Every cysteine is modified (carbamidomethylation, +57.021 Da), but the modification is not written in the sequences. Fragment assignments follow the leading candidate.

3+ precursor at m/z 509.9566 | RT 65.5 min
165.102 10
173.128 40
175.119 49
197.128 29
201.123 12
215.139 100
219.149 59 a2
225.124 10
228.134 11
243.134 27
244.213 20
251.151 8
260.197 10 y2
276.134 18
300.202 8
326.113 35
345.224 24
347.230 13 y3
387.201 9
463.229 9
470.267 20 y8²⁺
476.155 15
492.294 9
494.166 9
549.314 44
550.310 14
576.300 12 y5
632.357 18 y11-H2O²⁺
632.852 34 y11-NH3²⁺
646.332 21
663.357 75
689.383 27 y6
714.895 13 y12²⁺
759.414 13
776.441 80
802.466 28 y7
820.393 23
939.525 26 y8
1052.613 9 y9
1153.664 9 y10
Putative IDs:
1) VFQTLHLLNDSIK (confidence 99%)
Modified residues: none
Monoisotopic mass: 1526.8457 Da
Precursor mass error: +1.5 ppm
Bond coverage: 9 of 12
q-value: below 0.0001
Protein's organism: Entamoeba histolytica
Stretches of unproven order: F2-Q3, N9-D10, I12-K13

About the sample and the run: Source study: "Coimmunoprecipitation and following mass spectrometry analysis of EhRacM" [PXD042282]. The sample derives from Entamoeba histolytica HM-1:IMSS. DSP crosslinking, anti-HA agarose immunoprecipitation, HA-peptide elution; SP3 cleanup, reduction/alkylation, on-bead trypsin digestion; nanoLC C18 reverse-phase, Orbitrap Fusion Lumos DDA with HCD; Mascot/Scaffold search. Sample conditions: strain: HM-1:IMSS; material: trophozoites; genotype: HA-EhRacM overexpression; treatment: DSP crosslinking; medium: BIS medium; extract: anti-HA co-immunoprecipitation eluate. Peptides were generated by digestion with trypsin. Instrument for these spectra: Orbitrap Fusion Lumos.